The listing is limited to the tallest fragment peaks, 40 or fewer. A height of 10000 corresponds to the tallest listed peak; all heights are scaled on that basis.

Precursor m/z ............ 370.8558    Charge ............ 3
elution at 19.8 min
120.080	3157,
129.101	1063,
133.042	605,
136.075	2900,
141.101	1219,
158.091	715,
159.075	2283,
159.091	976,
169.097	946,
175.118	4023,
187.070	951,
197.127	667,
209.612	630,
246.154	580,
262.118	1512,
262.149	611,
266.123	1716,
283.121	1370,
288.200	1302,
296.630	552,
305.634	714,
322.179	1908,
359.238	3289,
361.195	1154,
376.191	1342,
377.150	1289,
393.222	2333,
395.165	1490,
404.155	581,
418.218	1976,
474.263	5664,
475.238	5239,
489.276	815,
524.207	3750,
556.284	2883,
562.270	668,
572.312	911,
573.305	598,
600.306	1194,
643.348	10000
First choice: HQEELDALR
Reliability: high, 99%
Other candidates: none close
Modifications: none
Chemical formula: C46H75N15O17
Calculated monoisotopic mass: 1109.5465 Da
Error: -0.9 ppm
Matched intensity: 31%
Backbone bonds with an ion: 7 of 8
Precursor neutral mass: 1109.546 Da
Order not shown by the fragments: H1-Q2
Fragment matches:
120.080	3157 [n/a],
129.101	1063 [n/a],
133.042	605 [n/a],
136.075	2900 [n/a],
141.101	1219 [n/a],
158.091	715 [y1-NH3],
159.075	2283 [n/a],
159.091	976 [n/a],
169.097	946 [n/a],
175.118	4023 [y1],
187.070	951 [n/a],
197.127	667 [n/a],
209.612	630 [n/a],
246.154	580 [n/a],
262.118	1512 [n/a],
262.149	611 [n/a],
266.123	1716 [b2],
283.121	1370 [n/a],
288.200	1302 [y2],
296.630	552 [n/a],
305.634	714 [n/a],
322.179	1908 [n/a],
359.238	3289 [y3],
361.195	1154 [n/a],
376.191	1342 [n/a],
377.150	1289 [b3-H2O],
393.222	2333 [n/a],
395.165	1490 [b3],
404.155	581 [n/a],
418.218	1976 [n/a],
474.263	5664 [y4],
475.238	5239 [n/a],
489.276	815 [n/a],
524.207	3750 [b4],
556.284	2883 [n/a],
562.270	668 [n/a],
572.312	911 [n/a],
573.305	598 [n/a],
600.306	1194 [n/a],
643.348	10000 [n/a]

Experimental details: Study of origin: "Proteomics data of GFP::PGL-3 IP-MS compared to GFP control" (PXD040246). The sample derives from Caenorhabditis elegans. Experimental condition: material: embryos; treatment: heat stress (26 °C); extract: GFP-Trap immunoprecipitation. For digestion, trypsin was used. Peptides were fragmented with HCD and the spectra were recorded on Orbitrap Exploris 480.